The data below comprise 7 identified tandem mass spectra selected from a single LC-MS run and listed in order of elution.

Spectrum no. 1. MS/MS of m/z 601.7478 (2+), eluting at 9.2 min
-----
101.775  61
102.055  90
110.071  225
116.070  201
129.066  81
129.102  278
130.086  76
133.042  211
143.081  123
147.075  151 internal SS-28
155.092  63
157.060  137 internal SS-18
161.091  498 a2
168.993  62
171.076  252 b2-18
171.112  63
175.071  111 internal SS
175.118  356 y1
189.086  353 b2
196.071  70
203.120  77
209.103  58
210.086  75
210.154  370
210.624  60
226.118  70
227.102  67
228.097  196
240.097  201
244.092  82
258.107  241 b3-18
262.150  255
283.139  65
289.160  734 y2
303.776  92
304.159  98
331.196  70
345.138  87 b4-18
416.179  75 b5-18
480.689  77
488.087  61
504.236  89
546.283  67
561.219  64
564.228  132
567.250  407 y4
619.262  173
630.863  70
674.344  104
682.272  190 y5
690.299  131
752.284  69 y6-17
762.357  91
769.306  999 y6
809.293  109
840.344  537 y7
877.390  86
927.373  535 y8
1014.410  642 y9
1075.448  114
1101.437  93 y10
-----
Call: TSSSASDYDNR
Estimated confidence: confident
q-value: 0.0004

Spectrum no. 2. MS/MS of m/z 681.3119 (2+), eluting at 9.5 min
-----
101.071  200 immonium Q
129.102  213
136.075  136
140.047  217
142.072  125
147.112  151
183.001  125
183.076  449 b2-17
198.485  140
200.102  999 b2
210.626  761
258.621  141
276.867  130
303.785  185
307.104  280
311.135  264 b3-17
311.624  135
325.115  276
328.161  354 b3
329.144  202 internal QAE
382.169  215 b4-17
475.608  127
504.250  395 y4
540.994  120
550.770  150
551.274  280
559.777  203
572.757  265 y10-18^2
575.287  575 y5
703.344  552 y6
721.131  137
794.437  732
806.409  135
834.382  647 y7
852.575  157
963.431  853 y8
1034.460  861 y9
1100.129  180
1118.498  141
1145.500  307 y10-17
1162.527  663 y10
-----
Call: AQQAEMQANQSR
Estimated confidence: confident
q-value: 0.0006

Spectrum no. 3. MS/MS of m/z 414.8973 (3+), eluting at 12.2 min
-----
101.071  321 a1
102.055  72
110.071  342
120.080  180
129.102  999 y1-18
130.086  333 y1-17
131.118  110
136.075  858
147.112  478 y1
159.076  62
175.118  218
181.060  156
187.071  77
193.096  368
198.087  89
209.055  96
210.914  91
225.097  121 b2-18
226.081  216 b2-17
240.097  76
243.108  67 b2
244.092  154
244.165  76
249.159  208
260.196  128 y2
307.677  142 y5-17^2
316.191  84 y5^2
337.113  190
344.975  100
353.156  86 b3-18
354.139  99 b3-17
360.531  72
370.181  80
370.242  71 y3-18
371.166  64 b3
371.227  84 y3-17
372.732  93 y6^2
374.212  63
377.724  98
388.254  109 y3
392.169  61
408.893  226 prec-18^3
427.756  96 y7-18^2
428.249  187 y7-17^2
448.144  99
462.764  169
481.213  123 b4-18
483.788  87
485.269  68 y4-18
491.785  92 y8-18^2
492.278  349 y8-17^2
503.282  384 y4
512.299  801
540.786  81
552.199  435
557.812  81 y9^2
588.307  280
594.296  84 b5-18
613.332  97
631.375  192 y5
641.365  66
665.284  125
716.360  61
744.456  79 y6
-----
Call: QNQQLKDQLK
Estimated confidence: confident
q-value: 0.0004

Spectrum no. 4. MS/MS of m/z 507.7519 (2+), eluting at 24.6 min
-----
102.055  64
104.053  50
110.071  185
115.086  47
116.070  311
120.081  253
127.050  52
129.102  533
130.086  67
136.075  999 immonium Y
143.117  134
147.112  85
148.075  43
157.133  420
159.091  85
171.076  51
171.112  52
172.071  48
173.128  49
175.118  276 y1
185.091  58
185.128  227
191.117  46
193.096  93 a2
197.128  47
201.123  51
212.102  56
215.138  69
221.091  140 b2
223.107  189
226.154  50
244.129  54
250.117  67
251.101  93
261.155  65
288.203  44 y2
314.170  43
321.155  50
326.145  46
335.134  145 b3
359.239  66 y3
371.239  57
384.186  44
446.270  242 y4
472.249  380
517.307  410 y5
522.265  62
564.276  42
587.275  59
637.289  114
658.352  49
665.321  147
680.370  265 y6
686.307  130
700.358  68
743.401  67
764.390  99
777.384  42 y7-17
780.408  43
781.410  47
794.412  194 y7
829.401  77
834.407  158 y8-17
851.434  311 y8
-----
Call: YGNYASAIR
Estimated confidence: confident
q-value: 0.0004

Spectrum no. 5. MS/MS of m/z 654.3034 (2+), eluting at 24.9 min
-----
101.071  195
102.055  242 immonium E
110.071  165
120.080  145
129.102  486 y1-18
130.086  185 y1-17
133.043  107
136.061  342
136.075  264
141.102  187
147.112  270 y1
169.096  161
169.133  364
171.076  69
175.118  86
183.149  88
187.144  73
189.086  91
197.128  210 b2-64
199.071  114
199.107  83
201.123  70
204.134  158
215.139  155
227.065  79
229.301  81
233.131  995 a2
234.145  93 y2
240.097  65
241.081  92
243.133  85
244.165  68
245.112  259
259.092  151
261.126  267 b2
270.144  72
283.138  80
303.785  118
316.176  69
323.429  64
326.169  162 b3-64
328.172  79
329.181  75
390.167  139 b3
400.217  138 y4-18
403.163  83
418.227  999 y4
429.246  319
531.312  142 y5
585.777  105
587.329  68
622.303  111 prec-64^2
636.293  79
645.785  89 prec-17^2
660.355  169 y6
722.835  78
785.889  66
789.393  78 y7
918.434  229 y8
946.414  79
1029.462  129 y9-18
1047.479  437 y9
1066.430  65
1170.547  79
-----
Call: M(+15.99)IEEEELPSSK
Estimated confidence: confident
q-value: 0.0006

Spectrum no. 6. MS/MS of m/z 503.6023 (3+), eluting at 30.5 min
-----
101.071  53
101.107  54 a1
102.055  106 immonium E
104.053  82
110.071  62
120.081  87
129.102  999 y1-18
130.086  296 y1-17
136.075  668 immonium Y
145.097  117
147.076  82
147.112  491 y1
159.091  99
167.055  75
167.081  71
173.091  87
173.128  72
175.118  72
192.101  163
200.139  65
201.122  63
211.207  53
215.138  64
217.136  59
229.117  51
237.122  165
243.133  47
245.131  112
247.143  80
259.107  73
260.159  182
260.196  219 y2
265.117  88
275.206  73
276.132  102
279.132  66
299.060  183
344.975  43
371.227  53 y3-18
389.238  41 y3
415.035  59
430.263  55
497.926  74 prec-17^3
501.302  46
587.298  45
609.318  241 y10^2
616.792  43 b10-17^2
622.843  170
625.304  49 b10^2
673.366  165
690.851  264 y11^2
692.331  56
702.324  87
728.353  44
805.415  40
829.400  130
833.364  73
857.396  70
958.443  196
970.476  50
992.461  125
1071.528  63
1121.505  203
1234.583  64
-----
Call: KYTVDRLEDEIK
Estimated confidence: probable
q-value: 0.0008

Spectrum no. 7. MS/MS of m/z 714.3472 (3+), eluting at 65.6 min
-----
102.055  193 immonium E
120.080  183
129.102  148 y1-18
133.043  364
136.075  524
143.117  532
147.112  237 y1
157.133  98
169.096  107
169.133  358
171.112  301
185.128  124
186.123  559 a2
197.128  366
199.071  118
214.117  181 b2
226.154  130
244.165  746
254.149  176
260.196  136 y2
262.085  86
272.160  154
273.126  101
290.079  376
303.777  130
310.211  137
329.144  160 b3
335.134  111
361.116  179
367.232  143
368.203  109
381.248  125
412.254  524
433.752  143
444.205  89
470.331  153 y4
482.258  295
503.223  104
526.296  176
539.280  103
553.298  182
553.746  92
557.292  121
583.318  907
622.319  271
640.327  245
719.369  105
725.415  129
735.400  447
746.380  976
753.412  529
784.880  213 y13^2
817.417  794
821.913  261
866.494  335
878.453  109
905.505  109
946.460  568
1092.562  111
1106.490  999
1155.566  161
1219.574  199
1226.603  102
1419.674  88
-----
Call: NVDMISEMIQEHDEPILK
Estimated confidence: probable
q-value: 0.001
Probably mixed in: AVPVLGDASLLC(+57.02)EAYGNPAPK, charge 3, m/z 714.70; its peaks: 171.11 (b2), 244.17 (y2), 367.23 (b4), 412.25 (y4), 526.30 (y5), 583.32 (y6), 746.38 (y7), 817.42 (y8), 946.46 (y9), 1106.49 (y10), 1219.57 (y11)

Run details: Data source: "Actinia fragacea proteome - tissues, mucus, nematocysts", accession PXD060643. Origin (species): Actinia fragacea. Sample details: extract: SDT buffer protein extract, trypsin digest. Protease for the digest: trypsin. Peptides were fragmented with HCD and the spectra were recorded on Q Exactive HF.